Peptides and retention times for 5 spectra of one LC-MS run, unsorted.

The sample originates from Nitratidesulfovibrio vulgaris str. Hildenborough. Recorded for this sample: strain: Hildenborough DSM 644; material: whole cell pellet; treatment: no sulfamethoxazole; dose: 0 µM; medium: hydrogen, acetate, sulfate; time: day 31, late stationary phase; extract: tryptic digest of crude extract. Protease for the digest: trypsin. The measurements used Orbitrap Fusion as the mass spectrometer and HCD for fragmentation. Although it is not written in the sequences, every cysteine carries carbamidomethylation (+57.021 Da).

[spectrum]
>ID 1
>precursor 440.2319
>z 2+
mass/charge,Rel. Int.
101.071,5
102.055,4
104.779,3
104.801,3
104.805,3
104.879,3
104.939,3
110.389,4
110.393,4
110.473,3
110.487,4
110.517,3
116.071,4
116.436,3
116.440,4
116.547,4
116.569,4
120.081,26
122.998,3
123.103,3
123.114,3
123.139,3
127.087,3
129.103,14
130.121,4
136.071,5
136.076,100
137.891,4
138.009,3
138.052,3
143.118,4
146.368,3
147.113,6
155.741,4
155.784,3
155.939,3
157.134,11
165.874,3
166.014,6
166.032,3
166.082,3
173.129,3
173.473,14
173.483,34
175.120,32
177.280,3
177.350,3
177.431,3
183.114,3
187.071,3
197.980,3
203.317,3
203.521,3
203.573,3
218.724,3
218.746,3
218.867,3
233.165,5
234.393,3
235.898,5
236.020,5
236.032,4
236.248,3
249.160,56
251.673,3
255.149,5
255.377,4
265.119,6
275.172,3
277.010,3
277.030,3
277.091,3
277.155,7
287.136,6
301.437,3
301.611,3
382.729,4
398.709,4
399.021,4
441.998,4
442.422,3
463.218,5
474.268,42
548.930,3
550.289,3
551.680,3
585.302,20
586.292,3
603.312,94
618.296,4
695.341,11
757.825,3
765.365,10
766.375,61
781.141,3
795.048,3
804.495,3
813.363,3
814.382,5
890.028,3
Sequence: LYEGLER 0.98
Peaks accounted for: {"102.06": "imm(E)", "136.08": "imm(Y)", "175.12": "y1", "187.07": "int(EG)", "249.16": "a2", "277.16": "b2", "287.14": "y2-NH3", "463.22": "b4", "474.27": "y4", "585.30": "y5-H2O", "586.29": "y5-NH3", "603.31": "y5", "766.38": "y6"}
RT: 34.1 min

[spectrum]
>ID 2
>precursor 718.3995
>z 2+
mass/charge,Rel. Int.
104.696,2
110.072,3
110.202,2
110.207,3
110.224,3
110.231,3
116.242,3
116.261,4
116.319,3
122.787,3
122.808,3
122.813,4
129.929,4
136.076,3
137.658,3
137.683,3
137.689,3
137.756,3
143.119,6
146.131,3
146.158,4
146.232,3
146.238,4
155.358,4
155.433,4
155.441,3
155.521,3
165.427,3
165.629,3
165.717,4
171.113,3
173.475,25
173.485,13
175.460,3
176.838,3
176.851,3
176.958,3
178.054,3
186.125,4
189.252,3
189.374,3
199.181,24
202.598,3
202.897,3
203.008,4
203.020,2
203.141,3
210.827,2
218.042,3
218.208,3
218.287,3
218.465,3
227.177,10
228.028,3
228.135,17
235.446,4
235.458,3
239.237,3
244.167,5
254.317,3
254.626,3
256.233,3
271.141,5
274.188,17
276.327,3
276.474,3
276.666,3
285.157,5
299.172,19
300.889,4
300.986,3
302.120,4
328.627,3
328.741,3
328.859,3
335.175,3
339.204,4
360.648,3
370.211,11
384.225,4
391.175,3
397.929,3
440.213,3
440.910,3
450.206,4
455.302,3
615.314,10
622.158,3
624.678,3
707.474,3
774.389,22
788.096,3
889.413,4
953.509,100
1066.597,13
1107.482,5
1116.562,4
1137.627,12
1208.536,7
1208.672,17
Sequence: VQAALPQLPEDVR 0.99
Peaks accounted for: {"228.14": "b2", "271.14": "int(QAA)", "274.19": "y2", "299.17": "b3", "339.20": "int(LPQ)", "370.21": "b4", "384.23": "int(QAAL)", "615.31": "y5", "953.51": "y8", "1066.60": "y9", "1137.63": "y10", "1208.67": "y11"}
Probable co-eluting peptide: IITSMDPNLDMGK, charge 2, m/z 717.85; its peaks: b2 227.18, y3 335.18, y4 450.21, y7 774.39, y8 889.41, y10 1107.48, y11 1208.54
RT: 55.5 min

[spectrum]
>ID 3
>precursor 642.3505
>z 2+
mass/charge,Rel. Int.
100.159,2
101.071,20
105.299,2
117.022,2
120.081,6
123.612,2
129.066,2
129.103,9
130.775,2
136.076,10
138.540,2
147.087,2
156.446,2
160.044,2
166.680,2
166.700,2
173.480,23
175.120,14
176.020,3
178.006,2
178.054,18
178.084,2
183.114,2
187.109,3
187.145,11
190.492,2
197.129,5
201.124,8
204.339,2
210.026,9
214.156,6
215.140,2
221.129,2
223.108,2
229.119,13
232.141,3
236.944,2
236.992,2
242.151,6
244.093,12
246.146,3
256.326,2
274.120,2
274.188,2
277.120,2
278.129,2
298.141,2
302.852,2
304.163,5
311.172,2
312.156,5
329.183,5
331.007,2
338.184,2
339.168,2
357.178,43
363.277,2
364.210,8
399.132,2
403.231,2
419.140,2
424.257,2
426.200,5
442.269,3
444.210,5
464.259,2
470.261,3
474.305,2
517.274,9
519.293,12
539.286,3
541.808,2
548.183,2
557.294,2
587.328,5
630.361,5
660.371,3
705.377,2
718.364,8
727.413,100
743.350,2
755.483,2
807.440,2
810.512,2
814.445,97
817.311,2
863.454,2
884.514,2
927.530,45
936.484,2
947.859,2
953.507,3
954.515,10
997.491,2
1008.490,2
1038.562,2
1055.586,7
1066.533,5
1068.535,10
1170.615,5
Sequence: LDQLSPLNVER 0.99
Peaks accounted for: {"101.07": "imm(Q)", "175.12": "y1", "201.12": "a2", "214.16": "int(QL-CO)", "229.12": "b2", "242.15": "int(QL)", "244.09": "int(DQ)", "304.16": "y2", "329.18": "a3", "339.17": "b3-H2O", "357.18": "b3", "364.21": "y6(2+)", "403.23": "y3", "424.26": "int(PLNV)", "442.27": "a4", "444.21": "int(DQLS)", "470.26": "b4", "517.27": "y4", "519.29": "y9-H2O(2+)", "539.29": "b5-H2O", "557.29": "b5", "630.36": "y5", "727.41": "y6", "814.45": "y7", "927.53": "y8", "1038.56": "y9-NH3", "1055.59": "y9", "1170.62": "y10"}
RT: 55.0 min

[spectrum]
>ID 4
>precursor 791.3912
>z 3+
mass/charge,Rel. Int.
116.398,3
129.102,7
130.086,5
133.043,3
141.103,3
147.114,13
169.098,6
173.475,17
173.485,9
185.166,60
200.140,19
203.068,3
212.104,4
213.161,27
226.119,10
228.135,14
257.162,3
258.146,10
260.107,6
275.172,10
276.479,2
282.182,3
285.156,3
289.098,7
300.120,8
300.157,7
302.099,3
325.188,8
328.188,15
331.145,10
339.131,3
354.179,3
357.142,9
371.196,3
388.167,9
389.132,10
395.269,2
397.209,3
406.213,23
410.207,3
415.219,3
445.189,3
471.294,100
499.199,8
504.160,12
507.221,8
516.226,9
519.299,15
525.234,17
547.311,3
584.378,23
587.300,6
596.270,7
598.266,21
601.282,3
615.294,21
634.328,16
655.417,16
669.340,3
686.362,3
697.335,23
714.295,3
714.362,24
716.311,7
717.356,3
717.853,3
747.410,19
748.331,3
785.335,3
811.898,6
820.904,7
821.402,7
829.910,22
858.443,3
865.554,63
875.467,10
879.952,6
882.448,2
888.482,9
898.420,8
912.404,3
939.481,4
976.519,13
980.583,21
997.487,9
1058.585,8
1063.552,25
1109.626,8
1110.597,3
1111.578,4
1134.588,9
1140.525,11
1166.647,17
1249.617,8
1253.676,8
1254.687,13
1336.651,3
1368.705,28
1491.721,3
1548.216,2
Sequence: NLGCAVVPAGPSDASTQLDIMQK 0.99
Peaks accounted for: {"129.10": "y1-H2O", "130.09": "y1-NH3", "133.04": "imm(C(cam))", "147.11": "y1", "200.14": "a2", "226.12": "int(PAG)", "228.14": "b2", "257.16": "a3", "258.15": "y2-NH3", "275.17": "y2", "285.16": "b3", "289.10": "int(GCA)", "300.12": "int(PSD)", "325.19": "int(VPAG)", "331.15": "int(LGC)", "357.14": "int(GPSD)", "388.17": "int(GCAV)", "406.21": "y3", "410.21": "int(PAGPS)", "445.19": "b4", "499.20": "b5-NH3", "516.23": "b5", "519.30": "y4", "525.23": "int(PAGPSD)", "587.30": "a6", "598.27": "b6-NH3", "615.29": "b6", "634.33": "y5", "697.34": "b7-NH3", "714.36": "b7", "717.36": "y13(2+)", "717.85": "y13(2+) 13C", "747.41": "y6", "820.90": "y16-H2O(2+)", "821.40": "y16-NH3(2+)", "829.91": "y16(2+)", "858.44": "y7-NH3", "875.47": "y7", "882.45": "b9", "939.48": "b10", "976.52": "y8", "1063.55": "y9", "1134.59": "y10", "1249.62": "y11", "1336.65": "y12"}
Probable co-eluting peptide: ADDDRQPCCVVGIGGGAVLDTAK, charge 3, m/z 792.04; its peaks: b3 302.10, y5 547.31, y10 888.48, y12 1058.59
RT: 74.0 min

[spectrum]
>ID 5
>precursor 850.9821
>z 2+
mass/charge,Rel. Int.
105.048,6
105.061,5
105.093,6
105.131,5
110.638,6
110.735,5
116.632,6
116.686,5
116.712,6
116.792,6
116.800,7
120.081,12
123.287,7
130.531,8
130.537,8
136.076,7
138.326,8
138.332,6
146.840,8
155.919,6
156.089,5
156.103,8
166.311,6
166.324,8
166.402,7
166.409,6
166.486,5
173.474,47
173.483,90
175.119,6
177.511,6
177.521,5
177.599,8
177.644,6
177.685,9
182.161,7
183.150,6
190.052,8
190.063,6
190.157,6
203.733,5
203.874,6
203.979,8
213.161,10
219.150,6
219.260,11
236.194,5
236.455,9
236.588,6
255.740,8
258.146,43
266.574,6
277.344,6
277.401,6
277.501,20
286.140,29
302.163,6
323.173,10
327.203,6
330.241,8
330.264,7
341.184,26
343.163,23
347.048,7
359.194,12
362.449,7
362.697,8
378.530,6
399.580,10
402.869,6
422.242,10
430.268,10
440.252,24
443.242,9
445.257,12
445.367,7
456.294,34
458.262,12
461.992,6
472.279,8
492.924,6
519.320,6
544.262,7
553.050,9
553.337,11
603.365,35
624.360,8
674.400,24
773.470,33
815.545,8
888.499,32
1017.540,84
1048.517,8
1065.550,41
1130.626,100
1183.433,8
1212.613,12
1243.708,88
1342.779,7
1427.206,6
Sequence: VGTTVIIEDVAFPIAR 0.99
Peaks accounted for: {"120.08": "imm(F)", "175.12": "y1", "213.16": "int(VI)", "258.15": "b3", "286.14": "int(DVA)", "341.18": "b4-H2O", "359.19": "b4", "430.27": "a5", "440.25": "b5-H2O", "456.29": "y4", "458.26": "b5", "553.34": "b6-H2O", "603.37": "y5", "674.40": "y6", "773.47": "y7", "888.50": "y8", "1017.54": "y9", "1130.63": "y10", "1243.71": "y11", "1342.78": "y12"}
RT: 106.4 min